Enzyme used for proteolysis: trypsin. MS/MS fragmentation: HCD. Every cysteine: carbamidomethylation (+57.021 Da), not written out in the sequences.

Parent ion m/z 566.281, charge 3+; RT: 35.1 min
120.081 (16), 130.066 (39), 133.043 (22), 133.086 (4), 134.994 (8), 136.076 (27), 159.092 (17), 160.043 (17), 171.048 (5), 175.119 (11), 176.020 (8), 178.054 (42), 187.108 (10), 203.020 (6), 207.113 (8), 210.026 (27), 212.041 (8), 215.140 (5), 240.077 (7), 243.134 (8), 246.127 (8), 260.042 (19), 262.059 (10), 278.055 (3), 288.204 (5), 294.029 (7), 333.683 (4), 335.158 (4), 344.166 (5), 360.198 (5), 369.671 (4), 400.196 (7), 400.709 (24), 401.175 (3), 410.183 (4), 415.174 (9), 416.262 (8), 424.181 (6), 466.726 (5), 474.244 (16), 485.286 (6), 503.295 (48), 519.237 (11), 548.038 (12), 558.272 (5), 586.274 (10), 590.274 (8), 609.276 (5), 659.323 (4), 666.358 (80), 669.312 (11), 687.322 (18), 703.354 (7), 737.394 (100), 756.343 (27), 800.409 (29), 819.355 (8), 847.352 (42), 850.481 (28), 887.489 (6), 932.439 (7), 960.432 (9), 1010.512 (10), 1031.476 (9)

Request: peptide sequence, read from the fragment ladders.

The precursor has m/z 566.281 and charge 3+, which gives a neutral mass of 1695.821 Da.

y-ion series, C-terminus onward, starting at 19.018 (water plus a proton):
y1 175.119: +156.101 = R
y2 288.204: +113.085 = L/I
y3 416.262: +128.058 = Q
y4 503.295: +87.033 = S
y5 666.358: +163.063 = Y
y6 737.394: +71.036 = A
y7 850.481: +113.087 = L/I
y8 1010.512: +160.031 = C(+57.02)
Mass difference, last y ion to MH+: 686.32 = an unread stretch

The b series goes from the N-terminus, and its starting value is a proton (1.007):
b? 400.196: +399.189 = an unread stretch
b? 586.274: +186.078 = W
b? 687.322: +101.048 = T
b? 847.352: +160.030 = C(+57.02)
b? 960.432: +113.080 = L/I
b? 1031.476: +71.044 = A

Reading, N- to C-terminus: [gap 399.189]WTCLAYSQLR (unresolved stretches are given as masses). L is written for L/I.

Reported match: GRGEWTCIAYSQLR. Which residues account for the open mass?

399.189 = GRGE (calculated 399.187)
Whole peptide: calculated 1695.815 Da, measured 1695.821.

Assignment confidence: near certain
Annotated peaks: 737.394: y6, 666.358: y5, 503.295: y4, 847.352: b7, 850.481: y7, 136.076: immonium Y, 133.043: immonium C(cam), 687.322: b6, 159.092: immonium W, 175.119: y1, 669.312: b6-18, 586.274: b5, 1010.512: y8, 415.174: b7-18^2+, 960.432: b8, 1031.476: b9, 416.262: y3, 819.355: a7, 932.439: a8, 400.196: b4, 485.286: y4-18, 424.181: b7^2+, 344.166: b6^2+, 288.204: y2, 360.198: y6-18^2+, 659.323: a6, 333.683: y5^2+, 335.158: b6-18^2+